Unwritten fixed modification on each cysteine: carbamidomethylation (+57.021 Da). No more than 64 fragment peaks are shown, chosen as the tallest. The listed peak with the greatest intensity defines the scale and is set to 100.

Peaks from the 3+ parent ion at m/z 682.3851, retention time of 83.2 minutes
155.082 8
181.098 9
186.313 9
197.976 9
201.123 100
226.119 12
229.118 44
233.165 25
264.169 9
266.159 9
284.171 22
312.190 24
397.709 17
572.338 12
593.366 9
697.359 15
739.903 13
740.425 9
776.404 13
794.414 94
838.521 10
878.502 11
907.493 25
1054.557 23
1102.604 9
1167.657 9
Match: DILGPAPTLLFIPGAAVDHK (fairly confident, 90%)
Mods: none; Chemical formula: C96H153N23O26; Theoretical neutral mass: 2044.1357 Da; Mass error: -1.1 ppm; Share of listed intensity explained: 82%; Bonds covered: 7 of 19; Species: Aspergillus brasiliensis; Order not fixed by the main ion series: D1-I2, L3-L9, G14-D18, H19-K20
Marked peaks:
155.082 8 int GP
181.098 9 ?
186.313 9 ?
197.976 9 ?
201.123 100 a2
226.119 12 int GPA
229.118 44 b2
233.165 25 ?
264.169 9 ?
266.159 9 y2-H2O
284.171 22 y2
312.190 24 int PTL
397.709 17 y8^2
572.338 12 int PTLLF
593.366 9 int PAPTLL
697.359 15 y7
739.903 13 ?
740.425 9 ?
776.404 13 y8-H2O
794.414 94 y8
838.521 10 ?
878.502 11 b9
907.493 25 y9
1054.557 23 y10
1102.604 9 ?
1167.657 9 y11

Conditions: Organism(s): Aspergillus brasiliensis CBS 101740. Recorded for this sample: strain: CBS 101740; material: conidia; treatment: pulsed light; dose: 1.24 J/cm2. Protease for the digest: trypsin. Mass spectrometer: Q Exactive HF.